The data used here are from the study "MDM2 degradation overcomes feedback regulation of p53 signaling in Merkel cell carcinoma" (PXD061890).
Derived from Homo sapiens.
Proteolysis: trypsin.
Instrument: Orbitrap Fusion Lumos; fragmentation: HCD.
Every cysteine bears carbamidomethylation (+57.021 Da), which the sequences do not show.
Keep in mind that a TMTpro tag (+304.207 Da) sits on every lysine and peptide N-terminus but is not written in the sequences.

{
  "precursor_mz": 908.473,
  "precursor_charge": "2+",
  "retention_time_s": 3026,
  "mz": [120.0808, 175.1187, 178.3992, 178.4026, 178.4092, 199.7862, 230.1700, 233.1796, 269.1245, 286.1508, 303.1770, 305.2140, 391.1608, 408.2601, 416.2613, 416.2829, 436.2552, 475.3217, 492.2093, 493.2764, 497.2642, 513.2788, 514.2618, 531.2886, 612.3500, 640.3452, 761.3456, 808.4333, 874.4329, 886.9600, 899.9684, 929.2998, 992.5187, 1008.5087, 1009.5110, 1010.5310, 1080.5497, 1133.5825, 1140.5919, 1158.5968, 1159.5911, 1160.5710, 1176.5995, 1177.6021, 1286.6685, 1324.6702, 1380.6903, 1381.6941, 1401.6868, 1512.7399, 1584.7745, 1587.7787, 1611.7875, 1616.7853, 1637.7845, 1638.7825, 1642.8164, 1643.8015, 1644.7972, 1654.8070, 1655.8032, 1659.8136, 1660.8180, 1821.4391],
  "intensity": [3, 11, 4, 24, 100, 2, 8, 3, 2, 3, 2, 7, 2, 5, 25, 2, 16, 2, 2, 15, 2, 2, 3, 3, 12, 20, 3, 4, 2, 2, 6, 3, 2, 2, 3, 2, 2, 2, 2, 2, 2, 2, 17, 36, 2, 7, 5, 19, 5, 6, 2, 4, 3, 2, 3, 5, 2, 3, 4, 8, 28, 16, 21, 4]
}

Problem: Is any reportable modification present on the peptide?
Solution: No modifications to list.

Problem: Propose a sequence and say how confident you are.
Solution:
1) MGFPATTFQDIQR | confident

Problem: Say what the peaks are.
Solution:
416.2613	y3
640.3452	b3
1176.5995	y10
436.2552	b1
493.2764	b2
612.3500	a3
175.1187	y1
305.2140	intact tag
408.2601	a1
1380.6903	y12
808.4333	b5
286.1508	y2-NH3
120.0808	immonium F
514.2618	y4-NH3
531.2886	y4
303.1770	y2
1159.5911	y10-H2O isotope
1010.5310	b7
1158.5968	y10-H2O
492.2093	int TFQD
1008.5087	y8
513.2788	y4-H2O
992.5187	b7-H2O
391.1608	int FQD

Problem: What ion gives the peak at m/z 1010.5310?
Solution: The peak at m/z 1010.5310 is assigned to b7, which represents the first 7 residues (MGFPATT), charge 1+.

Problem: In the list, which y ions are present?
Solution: y1, y2, y3, y4, y8, y10 and y12.

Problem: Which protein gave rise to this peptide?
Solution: Conserved oligomeric Golgi complex subunit 4 (COG4, Q9H9E3), residues 499 to 511.

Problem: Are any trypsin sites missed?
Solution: None.